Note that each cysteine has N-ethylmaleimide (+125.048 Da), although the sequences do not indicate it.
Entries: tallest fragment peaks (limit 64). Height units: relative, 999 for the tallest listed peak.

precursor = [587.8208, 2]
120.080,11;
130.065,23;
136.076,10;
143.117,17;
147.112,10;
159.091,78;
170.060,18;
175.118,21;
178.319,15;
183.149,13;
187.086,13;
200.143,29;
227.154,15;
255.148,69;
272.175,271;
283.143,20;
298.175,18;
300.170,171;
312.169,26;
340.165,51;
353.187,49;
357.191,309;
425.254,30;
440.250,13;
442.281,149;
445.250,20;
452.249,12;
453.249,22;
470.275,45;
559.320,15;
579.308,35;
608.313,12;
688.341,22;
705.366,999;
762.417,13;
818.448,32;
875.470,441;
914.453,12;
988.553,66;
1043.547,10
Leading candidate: WLGIPYAQAR (confident, 99%)
Modifications: none
Calculated mass: 1173.6295 Da
Bonds covered: 7 of 9
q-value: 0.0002
Precursor neutral mass: 1173.627 Da
Order not shown by the fragments: A7-A9
Interpreted peaks:
- 705.366: y6
- 875.470: y8
- 357.191: b3
- 272.175: a2
- 300.170: b2
- 442.281: a4
- 159.091: immonium W
- 988.553: y9
- 353.187: y6++
- 470.275: b4
- 579.308: precursor-NH3++
- 818.448: y7
- 688.341: y6-NH3
- 175.118: y1
- 445.250: y4
- 608.313: y5
- 136.076: immonium Y

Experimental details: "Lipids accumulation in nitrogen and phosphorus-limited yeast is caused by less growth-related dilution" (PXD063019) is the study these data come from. The study's record names Yarrowia lipolytica and Rhodotorula toruloides. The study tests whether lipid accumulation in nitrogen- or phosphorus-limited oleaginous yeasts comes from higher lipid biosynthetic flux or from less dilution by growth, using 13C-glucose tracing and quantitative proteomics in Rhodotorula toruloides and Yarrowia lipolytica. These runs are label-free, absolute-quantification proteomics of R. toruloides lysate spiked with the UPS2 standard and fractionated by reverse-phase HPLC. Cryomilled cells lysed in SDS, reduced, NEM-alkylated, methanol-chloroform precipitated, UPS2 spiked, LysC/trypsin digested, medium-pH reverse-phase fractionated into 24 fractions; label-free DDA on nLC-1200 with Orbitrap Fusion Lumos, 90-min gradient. Experimental condition: strain: IFO0880; material: cells; method: label-free data-dependent acquisition, Orbitrap Fusion Lumos. Peptides were generated by digestion with trypsin. MS2 fragmentation method: HCD.